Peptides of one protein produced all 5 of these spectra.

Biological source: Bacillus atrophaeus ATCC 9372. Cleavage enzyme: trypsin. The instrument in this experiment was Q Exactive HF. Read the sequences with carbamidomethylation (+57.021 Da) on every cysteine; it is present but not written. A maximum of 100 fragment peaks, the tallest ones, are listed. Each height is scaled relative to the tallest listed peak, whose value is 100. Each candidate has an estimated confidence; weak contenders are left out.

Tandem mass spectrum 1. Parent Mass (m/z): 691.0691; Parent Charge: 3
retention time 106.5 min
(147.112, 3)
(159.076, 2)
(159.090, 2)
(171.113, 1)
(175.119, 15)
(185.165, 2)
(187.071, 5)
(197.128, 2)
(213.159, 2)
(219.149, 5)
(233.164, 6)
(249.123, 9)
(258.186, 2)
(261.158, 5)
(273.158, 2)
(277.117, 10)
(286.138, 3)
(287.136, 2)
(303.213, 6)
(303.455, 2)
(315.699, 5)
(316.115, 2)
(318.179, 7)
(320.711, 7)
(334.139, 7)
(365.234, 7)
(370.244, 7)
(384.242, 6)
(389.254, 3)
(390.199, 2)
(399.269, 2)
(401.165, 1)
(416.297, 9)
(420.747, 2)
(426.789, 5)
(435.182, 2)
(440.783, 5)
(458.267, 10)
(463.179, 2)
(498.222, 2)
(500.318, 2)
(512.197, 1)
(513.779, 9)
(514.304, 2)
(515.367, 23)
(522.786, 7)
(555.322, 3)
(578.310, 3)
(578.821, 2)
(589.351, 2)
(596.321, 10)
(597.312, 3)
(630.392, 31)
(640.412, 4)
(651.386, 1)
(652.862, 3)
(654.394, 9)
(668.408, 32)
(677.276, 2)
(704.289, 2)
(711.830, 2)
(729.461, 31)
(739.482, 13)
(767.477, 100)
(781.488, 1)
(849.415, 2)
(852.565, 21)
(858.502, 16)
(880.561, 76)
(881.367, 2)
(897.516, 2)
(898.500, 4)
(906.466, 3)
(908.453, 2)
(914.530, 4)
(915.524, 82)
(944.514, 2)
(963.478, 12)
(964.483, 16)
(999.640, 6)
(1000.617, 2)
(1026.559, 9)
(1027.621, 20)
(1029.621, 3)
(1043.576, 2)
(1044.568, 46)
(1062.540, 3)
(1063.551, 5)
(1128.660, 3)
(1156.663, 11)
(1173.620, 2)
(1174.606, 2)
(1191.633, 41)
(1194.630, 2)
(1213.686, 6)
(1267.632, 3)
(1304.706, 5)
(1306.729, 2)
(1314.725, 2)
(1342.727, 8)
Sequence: LIRDGIVIFEGEVDVLKR
Posterior probability: 0.99
Identified fragments: 767.48 (b(7)), 915.52 (y(8)), 880.56 (b(8)), 1044.57 (y(9)), 1191.63 (y(10)), 668.41 (b(6)), 729.46 (y(6)), 630.39 (y(5)), 515.37 (y(4)), 852.57 (a(8)), 1027.62 (b(9)), 858.50 (y(7)), 175.12 (y(1)), 739.48 (a(7)), 1156.66 (b(10)), 458.27 (y(8)^2), 596.32 (y(10)^2), 277.12 (internal-FE), 1026.56 (y(9)-18), 416.30 (y(3)), 513.78 (y(9)-18^2), 249.12 (internal-FE-28), 1342.73 (b(12)), 334.14 (internal-FEG), 365.23 (y(6)^2), 522.79 (y(9)^2), 999.64 (a(9)), 233.16 (internal-IF-28), 384.24 (b(7)^2), 1213.69 (b(11)), 303.21 (y(2)), 1304.71 (y(11)), 261.16 (internal-IF), 315.70 (y(5)^2), 440.78 (b(8)^2), 187.07 (internal-EG), 640.41 (a(6)), 898.50 (y(8)-17), 555.32 (b(5)), 286.14 (internal-DGI), 652.86 (y(11)^2), 897.52 (y(8)-18), 213.16 (internal-IV), 420.75 (y(7)-18^2), 159.08 (internal-EG-28), 1174.61 (y(10)-17), 258.19 (y(4)^2), 316.12 (internal-EGE), 390.20 (internal-IFE), 463.18 (internal-FEGE), 1173.62 (y(10)-18), 185.17 (internal-IV-28), 399.27 (y(3)-17), 401.17 (internal-GEVD), 651.39 (b(6)-17), 171.11 (internal-GI)

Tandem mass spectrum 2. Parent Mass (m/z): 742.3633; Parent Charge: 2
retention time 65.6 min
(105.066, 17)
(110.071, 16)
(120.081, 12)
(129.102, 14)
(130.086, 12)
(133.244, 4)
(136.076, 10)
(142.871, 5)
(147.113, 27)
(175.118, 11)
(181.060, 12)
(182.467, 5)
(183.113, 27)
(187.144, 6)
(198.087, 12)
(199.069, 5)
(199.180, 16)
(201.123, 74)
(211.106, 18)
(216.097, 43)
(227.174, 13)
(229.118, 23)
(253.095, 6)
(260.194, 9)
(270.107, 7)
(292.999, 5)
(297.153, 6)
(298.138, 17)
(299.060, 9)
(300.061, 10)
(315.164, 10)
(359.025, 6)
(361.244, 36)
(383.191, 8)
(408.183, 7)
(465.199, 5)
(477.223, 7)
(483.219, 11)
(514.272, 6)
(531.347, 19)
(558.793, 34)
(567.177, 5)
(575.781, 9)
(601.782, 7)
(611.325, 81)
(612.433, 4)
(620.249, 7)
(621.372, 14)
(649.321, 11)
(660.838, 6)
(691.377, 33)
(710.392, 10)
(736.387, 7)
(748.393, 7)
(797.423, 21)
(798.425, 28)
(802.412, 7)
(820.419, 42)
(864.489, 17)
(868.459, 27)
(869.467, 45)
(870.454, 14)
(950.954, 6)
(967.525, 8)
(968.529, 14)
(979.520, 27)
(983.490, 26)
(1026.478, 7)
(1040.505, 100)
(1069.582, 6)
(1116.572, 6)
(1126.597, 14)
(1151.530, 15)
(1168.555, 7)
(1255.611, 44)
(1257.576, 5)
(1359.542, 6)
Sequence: EVSQGYECGITIK
Posterior probability: 0.90
Identified fragments: 1040.51 (y(9)), 201.12 (a(2)), 1255.61 (y(11)), 216.10 (internal-SQ), 820.42 (y(7)), 361.24 (y(3)), 691.38 (y(6)), 147.11 (y(1)), 983.49 (y(8)), 229.12 (b(2)), 531.35 (y(5)), 211.11 (b(2)-18), 298.14 (b(3)-18), 1151.53 (y(10)-17), 129.10 (y(1)-18), 198.09 (internal-SQ-18), 130.09 (y(1)-17), 483.22 (b(5)-18), 315.16 (internal-VSQ), 136.08 (Imm-Y), 260.19 (y(2)), 575.78 (y(10)-18^2), 1168.56 (y(10)), 802.41 (y(7)-18), 297.15 (internal-VSQ-18)
Likely also present: ILEGTVASVPPQGGR (2+), giving 175.12 (y(1)), 227.17 (b(2)), 514.27 (y(5)), 611.33 (y(6)), 710.39 (y(7)), 797.42 (y(8)), 868.46 (y(9)), 967.53 (y(10))

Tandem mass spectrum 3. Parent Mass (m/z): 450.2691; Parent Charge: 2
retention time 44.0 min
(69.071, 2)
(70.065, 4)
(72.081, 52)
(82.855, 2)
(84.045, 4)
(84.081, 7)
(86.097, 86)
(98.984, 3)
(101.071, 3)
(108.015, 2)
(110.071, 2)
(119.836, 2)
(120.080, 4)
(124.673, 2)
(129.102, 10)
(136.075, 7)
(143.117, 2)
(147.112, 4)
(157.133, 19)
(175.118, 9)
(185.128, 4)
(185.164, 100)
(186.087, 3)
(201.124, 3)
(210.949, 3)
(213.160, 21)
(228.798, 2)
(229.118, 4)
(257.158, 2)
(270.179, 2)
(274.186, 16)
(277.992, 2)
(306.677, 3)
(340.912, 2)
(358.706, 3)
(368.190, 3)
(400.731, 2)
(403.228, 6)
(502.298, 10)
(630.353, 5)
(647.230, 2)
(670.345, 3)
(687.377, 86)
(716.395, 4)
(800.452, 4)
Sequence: VIGQVEVR
Posterior probability: 0.99
Identified fragments: 185.16 (a(2)), 86.10 (Imm-L/I), 687.38 (y(6)), 72.08 (Imm-V), 213.16 (b(2)), 274.19 (y(2)), 502.30 (y(4)), 175.12 (y(1)), 403.23 (y(3)), 630.35 (y(5)), 84.05 (Imm-E-18), 800.45 (y(7)), 229.12 (internal-VE), 101.07 (Imm-Q), 670.35 (y(6)-17), 186.09 (internal-GQ), 306.68 (y(5)-18^2), 201.12 (internal-VE-28), 257.16 (y(2)-17), 400.73 (y(7)^2), 270.18 (b(3))

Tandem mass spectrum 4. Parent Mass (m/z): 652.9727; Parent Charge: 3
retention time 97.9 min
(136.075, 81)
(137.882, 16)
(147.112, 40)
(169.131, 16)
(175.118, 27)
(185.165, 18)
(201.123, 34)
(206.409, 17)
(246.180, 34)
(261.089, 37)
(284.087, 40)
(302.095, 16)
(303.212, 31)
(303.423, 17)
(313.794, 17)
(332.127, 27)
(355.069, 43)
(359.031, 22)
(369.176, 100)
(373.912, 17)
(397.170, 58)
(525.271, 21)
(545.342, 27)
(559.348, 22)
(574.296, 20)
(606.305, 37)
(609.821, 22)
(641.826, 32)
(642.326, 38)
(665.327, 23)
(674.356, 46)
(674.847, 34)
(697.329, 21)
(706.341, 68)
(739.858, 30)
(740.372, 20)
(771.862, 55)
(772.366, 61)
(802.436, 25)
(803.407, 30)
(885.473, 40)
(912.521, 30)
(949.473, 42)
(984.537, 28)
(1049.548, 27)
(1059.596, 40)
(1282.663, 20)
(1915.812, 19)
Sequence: EGDIMEAYVM[Oxidation]QEIERK
Posterior probability: 0.99
Identified fragments: 136.08 (Imm-Y), 706.34 (y(11)^2), 772.37 (y(12)^2 iso1), 397.17 (b(4)-18), 771.86 (y(12)^2), 949.47 (y(7)), 284.09 (b(3)-18), 885.47 (y(7)-64), 147.11 (y(1)), 642.33 (y(10)^2 iso1), 606.31 (y(9)^2), 641.83 (y(10)^2), 303.21 (y(2)), 984.54 (y(8)-64), 545.34 (y(4)), 332.13 (internal-MEA), 802.44 (y(6)), 609.82 (y(10)-64^2), 697.33 (y(11)-18^2), 302.10 (b(3))

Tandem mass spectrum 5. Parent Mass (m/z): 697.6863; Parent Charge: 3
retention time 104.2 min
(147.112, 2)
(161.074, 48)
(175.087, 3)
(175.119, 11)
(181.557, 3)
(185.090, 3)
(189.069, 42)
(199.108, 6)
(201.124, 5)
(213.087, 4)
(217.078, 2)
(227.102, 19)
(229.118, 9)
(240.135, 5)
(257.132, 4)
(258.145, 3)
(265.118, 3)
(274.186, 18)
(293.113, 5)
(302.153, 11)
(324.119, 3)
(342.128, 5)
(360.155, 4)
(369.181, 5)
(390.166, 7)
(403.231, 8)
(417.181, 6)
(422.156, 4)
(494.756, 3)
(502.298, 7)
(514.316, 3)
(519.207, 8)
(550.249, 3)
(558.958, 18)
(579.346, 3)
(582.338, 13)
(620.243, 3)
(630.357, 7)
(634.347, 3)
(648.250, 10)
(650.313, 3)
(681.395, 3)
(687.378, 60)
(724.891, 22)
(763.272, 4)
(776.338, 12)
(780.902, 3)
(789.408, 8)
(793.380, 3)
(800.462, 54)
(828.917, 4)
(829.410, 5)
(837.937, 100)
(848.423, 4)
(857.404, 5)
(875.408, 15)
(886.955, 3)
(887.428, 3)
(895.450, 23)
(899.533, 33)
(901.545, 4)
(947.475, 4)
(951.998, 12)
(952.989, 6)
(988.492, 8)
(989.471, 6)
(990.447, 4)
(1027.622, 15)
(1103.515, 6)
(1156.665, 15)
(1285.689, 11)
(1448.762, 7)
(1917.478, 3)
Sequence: GMLDPEYEEKVIGQVEVR
Posterior probability: 0.99
Identified fragments: 837.94 (y(14)^2), 687.38 (y(6)), 800.46 (y(7)), 161.07 (a(2)), 189.07 (b(2)), 899.53 (y(8)), 895.45 (y(15)^2), 724.89 (y(12)^2), 227.10 (internal-PE), 274.19 (y(2)), 1027.62 (y(9)), 1156.67 (y(10)), 952.00 (y(16)^2), 175.12 (y(1)), 302.15 (b(3)), 648.25 (internal-PEYEE), 229.12 (internal-LD), 403.23 (y(3)), 789.41 (y(13)^2), 519.21 (internal-PEYE), 502.30 (y(4)), 630.36 (y(5)), 1448.76 (y(12)), 390.17 (internal-PEY), 199.11 (internal-PE-28), 417.18 (b(4)), 240.14 (internal-EK-18), 201.12 (internal-LD-28), 342.13 (internal-DPE), 293.11 (internal-EY), 213.09 (internal-DP), 422.16 (internal-EYE), 514.32 (y(9)^2), 258.15 (internal-EK), 634.35 (y(11)-18^2), 265.12 (internal-EY-28), 324.12 (internal-DPE-18), 780.90 (y(13)-17^2), 185.09 (internal-DP-28), 550.25 (internal-YEEK)

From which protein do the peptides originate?
Translation initiation factor IF-2 (infB, A0ABM5LWF1).

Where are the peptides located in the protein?
GMLDPEYEEKVIGQVEVR (616-633), VIGQVEVR (626-633), LIRDGIVIFEGEVDVLKR (662-679), EVSQGYECGITIK (686-698), EGDIMEAYVMQEIERK (705-720).

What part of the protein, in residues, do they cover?
9% coverage, from 65 of 720 residues.